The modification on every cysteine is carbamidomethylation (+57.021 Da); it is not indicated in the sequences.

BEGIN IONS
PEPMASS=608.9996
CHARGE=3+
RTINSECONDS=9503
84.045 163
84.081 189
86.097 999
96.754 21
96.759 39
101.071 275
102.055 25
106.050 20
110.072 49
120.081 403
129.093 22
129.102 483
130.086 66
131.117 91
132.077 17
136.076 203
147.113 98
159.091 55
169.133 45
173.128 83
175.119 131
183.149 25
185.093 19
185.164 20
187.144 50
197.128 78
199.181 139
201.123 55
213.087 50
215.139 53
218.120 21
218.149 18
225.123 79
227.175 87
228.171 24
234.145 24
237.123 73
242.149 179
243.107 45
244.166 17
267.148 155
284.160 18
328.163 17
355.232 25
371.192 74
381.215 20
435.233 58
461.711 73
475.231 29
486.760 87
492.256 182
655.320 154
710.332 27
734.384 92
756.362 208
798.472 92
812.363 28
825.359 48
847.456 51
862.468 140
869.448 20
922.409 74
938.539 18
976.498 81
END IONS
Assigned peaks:
- y(1)+ +R, 175.119
- y(3)+ +PY, 435.233
- y(3)++, 218.120
- y(4)+ +G, 492.256
- y(5)+ +Y, 655.320
- y(5)++, 328.163
- y(6)+ +T, 756.362
- y(7)+ +I, 869.448
- b(2)+ +VK, 228.171
- y(4)-NH3+, 475.231
- b(10)-H2O+, 938.539
- int PVS, 284.160
- Imm-K-NH3, 84.081
- Imm-L/I, 86.097
- Imm-Y, 136.076
Assignment: VKPVSLSGSTITYGPYR, probability 0.90
Precursor error: -0.6 ppm
Share of listed intensity explained: 36%
Cleavages seen: 7 of 16
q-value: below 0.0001
Protein match: Dolichyl-diphosphooligosaccharide--protein glycosyltransferase subunit 1 (TRIADDRAFT_56383, B3RXZ4)
Residues whose order the peaks leave open: V1-K2, P3-T10, P15-Y16

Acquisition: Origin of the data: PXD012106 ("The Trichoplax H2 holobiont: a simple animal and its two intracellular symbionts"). Source organism: Trichoplax sp. H2. Conditions of this sample: material: whole animals. Peptides were produced with trypsin as the protease. Recorded with HCD fragmentation (instrument: Q Exactive).